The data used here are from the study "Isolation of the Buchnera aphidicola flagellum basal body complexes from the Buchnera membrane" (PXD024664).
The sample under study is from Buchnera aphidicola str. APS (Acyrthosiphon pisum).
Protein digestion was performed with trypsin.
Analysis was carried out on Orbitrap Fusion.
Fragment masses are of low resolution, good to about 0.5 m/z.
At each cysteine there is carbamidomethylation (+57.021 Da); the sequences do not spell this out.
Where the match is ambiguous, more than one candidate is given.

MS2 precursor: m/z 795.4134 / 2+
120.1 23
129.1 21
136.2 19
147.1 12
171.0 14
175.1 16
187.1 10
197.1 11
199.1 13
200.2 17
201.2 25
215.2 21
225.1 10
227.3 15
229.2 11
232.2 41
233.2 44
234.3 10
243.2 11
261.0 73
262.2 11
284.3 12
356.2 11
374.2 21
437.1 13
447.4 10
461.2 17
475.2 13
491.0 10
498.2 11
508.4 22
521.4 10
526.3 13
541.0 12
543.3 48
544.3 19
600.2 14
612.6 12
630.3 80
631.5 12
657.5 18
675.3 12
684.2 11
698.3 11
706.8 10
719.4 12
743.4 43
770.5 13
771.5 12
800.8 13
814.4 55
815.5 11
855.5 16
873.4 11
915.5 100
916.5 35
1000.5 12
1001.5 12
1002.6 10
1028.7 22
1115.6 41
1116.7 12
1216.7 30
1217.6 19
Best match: MELTSLTAISPVDGR
Confidence: confident, 99%
Modified residues: none; Elemental formula: C67H116N18O24S; Calculated mass: 1588.8131 Da; Share of listed intensity explained: 58%; Bond coverage: 11 of 14; Protein match: Adenylosuccinate lyase (purB, P57351); Measured neutral mass: 1588.812 Da; Residues whose order the peaks leave open: M1-E2, P11-D13
What each peak is: 175.1 (y1), 232.2 (y2), 543.3 (y5), 630.3 (y6), 743.4 (y7), 814.4 (y8), 915.5 (y9), 1028.7 (y10), 1115.6 (y11), 1216.7 (y12), 261.0 (b2), 374.2 (b3), 475.2 (b4), 675.3 (b6), 215.2 (y2-NH3), 243.2 (b2-H2O), 356.2 (b3-H2O), 233.2 (a2), 631.5 (y6 13C), 815.5 (y8 13C), 916.5 (y9 13C), 1116.7 (y11 13C), 1217.6 (y12 13C)